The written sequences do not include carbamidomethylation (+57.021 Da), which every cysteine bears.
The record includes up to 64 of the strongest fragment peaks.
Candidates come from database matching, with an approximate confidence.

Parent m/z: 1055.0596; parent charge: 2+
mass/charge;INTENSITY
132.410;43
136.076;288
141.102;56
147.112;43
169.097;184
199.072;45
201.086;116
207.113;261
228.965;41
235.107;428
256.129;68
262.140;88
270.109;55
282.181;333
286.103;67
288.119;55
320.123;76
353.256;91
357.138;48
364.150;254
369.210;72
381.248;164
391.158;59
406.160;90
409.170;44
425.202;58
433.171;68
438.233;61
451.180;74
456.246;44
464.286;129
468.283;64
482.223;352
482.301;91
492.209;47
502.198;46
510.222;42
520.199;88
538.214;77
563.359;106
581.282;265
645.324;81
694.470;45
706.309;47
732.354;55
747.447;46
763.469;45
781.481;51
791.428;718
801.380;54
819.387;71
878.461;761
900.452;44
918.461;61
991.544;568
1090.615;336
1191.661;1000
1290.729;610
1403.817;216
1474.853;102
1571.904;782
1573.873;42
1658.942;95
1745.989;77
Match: YAESSPALVTVISPIVGYDK (99%)
Calculated mass: 2108.1041 Da | Mass error: +0.2 ppm | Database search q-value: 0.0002 | Observed mass: 2108.105 Da
Fragment matches: 136.076 [imm(Y)]; 141.102 [PA-CO internal]; 147.112 [y1]; 169.097 [PA internal]; 201.086 [AE internal]; 207.113 [a2]; 235.107 [b2]; 256.129 [SPA internal]; 262.140 [y2]; 270.109 [AES-H2O internal]; 282.181 [PAL internal]; 288.119 [AES internal]; 364.150 [b3]; 369.210 [SPAL internal]; 381.248 [PALV internal]; 425.202 [y3]; 433.171 [b4-H2O]; 451.180 [b4]; 482.223 [y4]; 510.222 [a5]; 520.199 [b5-H2O]; 538.214 [b5]; 645.324 [PIVGYD internal]; 706.309 [b7]; 791.428 [y7]; 801.380 [b8-H2O]; 819.387 [b8]; 878.461 [y8]; 900.452 [b9-H2O]; 918.461 [b9]; 991.544 [y9]; 1090.615 [y10]; 1191.661 [y11]; 1290.729 [y12]; 1403.817 [y13]; 1474.853 [y14]; 1571.904 [y15]; 1658.942 [y16]

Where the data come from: Experimental condition: organism: Metallosphaera javensis and Candidatus Micrarchaeota ARM-1; material: whole cells; treatment: co-culture with symbiont ARM-1. Proteolytic enzyme: trypsin. Mass spectrometer Orbitrap Exploris 480, fragmentation HCD.